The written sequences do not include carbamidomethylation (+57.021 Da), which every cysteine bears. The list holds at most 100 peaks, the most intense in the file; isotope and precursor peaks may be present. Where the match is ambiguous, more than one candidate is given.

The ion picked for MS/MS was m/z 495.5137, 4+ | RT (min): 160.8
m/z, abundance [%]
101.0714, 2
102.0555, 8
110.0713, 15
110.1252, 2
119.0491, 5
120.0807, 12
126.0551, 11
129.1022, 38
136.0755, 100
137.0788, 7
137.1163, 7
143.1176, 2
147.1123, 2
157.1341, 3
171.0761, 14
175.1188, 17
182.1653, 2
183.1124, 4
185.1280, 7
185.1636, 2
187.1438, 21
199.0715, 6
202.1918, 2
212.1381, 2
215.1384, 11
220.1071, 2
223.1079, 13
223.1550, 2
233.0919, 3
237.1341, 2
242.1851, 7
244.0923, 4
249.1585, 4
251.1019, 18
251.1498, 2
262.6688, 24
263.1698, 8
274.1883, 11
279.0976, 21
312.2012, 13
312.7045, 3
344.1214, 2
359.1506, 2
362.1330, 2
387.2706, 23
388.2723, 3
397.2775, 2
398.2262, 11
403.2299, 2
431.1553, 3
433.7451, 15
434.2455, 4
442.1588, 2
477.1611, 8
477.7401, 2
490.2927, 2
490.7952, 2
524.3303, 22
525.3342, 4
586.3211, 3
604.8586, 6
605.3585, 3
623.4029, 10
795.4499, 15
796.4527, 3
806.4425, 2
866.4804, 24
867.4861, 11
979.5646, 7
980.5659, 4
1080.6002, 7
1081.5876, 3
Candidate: ESYDYLKTLAGDVHIVR
Chance of being right: 99%
PTMs: none
Elemental formula: C89H139N23O28
Share of listed intensity explained: 80%
Backbone bonds with an ion: 10 of 16
Protein's organism: Homo sapiens
Neutral mass: 1978.026 Da
Order not shown by the fragments: E1-L6, G11-D12
Fragment assignments: 175.1188: y1 | 274.1883: y2 | 387.2706: y3 | 524.3303: y4 | 262.6688: y4^2+ | 623.4029: y5 | 312.2012: y5^2+ | 795.4499: y7 | 398.2262: y7^2+ | 866.4804: y8 | 433.7451: y8^2+ | 979.5646: y9 | 490.2927: y9^2+ | 1080.6002: y10 | 604.8586: y11^2+ | 199.0715: b2-18 | 362.1330: b3-18 | 477.1611: b4-18 | 102.0555: a1 | 157.1341: internal-LA-28 | 185.1280: internal-LA | 187.1438: internal-TL-28 | 215.1384: internal-TL | 223.1079: internal-SY-28 | 223.1550: internal-HI-28 | 233.0919: internal-SY-18 | 237.1341: internal-VH | 242.1851: internal-LK | 244.0923: internal-AGD | 251.1019: internal-SY | 251.1498: internal-HI | 279.0976: internal-YD | 442.1588: internal-YDY | 110.0713: immonium H | 136.0755: immonium Y | 137.0788: immonium Y 13C | 263.1698: y4^2+ 13C | 312.7045: y5^2+ 13C | 388.2723: y3 13C | 434.2455: y8^2+ 13C | 490.7952: y9^2+ 13C | 525.3342: y4 13C | 605.3585: y11^2+ 13C | 796.4527: y7 13C | 867.4861: y8 13C | 980.5659: y9 13C

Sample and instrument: Sample: Homo sapiens. Sample conditions: material: breast tumour tissue (FFPE) spiked with super-SILAC mix. Digested with trypsin. The technique used to fragment the peptides was HCD.